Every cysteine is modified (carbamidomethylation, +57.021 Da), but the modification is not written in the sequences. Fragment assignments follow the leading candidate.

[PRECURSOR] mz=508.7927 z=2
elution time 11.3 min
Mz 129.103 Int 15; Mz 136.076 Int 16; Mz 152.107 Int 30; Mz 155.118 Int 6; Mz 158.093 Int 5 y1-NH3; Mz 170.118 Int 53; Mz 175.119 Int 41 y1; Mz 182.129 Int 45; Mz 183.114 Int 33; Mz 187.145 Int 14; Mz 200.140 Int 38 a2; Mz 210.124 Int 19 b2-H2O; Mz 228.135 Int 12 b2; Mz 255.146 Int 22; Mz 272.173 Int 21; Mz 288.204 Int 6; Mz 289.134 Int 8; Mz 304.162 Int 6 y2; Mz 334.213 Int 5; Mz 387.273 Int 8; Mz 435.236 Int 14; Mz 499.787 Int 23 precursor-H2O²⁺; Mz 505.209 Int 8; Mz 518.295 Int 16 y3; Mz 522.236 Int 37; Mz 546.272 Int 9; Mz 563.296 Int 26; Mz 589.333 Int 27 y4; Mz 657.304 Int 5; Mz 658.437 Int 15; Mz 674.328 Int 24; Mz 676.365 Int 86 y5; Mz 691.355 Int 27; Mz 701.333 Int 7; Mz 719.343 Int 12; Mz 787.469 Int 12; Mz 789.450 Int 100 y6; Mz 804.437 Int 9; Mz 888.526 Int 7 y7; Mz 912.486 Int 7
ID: QVLSAK(hib)ER (fairly high)
PTMs: hydroxyisobutyrylation on K6
Elemental formula: C43H77N13O15
Calculated monoisotopic mass: 1015.5662 Da
Mass error: +4.6 ppm
Intensity explained: 43%
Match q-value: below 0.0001
Observed mass: 1015.571 Da
Order not shown by the fragments: none

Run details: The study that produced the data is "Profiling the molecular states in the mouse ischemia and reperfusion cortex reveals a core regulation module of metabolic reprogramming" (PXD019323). In terms of species, the sample is from Mus musculus. The sample was digested using trypsin. Spectra were recorded on Q Exactive Plus using HCD fragmentation.